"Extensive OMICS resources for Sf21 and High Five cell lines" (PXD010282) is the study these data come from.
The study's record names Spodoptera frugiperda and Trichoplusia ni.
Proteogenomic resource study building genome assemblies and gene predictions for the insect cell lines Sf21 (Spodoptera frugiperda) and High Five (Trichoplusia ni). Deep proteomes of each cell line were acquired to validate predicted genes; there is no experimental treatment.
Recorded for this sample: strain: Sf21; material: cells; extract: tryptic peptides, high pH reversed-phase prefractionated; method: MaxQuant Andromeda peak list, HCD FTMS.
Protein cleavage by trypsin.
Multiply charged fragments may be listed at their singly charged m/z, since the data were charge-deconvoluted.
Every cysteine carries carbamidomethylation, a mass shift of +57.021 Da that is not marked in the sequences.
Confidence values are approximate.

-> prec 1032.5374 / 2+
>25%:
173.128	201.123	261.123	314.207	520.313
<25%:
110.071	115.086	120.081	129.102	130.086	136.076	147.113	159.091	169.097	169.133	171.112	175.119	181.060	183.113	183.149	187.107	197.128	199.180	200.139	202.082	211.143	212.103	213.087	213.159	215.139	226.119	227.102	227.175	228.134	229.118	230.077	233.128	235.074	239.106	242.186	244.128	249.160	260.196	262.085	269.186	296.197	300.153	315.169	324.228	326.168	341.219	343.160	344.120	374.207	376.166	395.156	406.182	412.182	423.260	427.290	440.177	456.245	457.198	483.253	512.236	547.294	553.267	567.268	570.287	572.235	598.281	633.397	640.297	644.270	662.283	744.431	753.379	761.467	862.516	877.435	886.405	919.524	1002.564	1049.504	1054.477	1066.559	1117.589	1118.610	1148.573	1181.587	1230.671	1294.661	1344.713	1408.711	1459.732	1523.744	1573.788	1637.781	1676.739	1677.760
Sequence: SLIINDNLDM(ox)GTQLPYIK
Confidence: very likely, 90%
Competing matches: SLIINDNLDM(ox)GTQIPYIK (long shot, 10%)
Mass alone cannot separate the I and L versions.
Calculated monoisotopic mass: 2063.0609 Da; Precursor error: -0.3 ppm; Cleavages seen: 14 of 17; Precursor neutral mass: 2063.060 Da; Residues whose order the peaks leave open: S1-L2, G11-Q13
Assigned peaks, taking the likeliest candidate: 129.102 y1-H2O | 130.086 y1-NH3 | 136.076 imm Y | 147.113 y1 | 173.128 a2 | 183.113 b2-H2O | 183.149 internal LP-CO | 199.180 internal LI-CO | 200.139 internal IN-CO | 201.123 b2 | 202.082 internal ND-CO | 211.143 internal LP | 227.175 internal LI | 228.134 internal IN | 229.118 internal LD | 230.077 internal ND | 233.128 internal PY-CO | 242.186 y2-H2O | 260.196 y2 | 261.123 internal PY | 296.197 b3-H2O | 314.207 b3 | 341.219 internal IIN | 343.160 internal IND | 344.120 internal NDN | 374.207 internal LPY | 423.260 y3 | 427.290 b4 | 456.245 internal IIND | 520.313 y4 | 633.397 y5 | 744.431 y6-NH3 | 753.379 b7-NH3 | 919.524 y8 | 1002.564 y9-CH4SO | 1066.559 y9 | 1117.589 y10-CH4SO | 1181.587 y10 | 1230.671 y11-CH4SO | 1294.661 y11 | 1344.713 y12-CH4SO | 1408.711 y12 | 1459.732 y13-CH4SO | 1523.744 y13 | 1573.788 y14-CH4SO | 1637.781 y14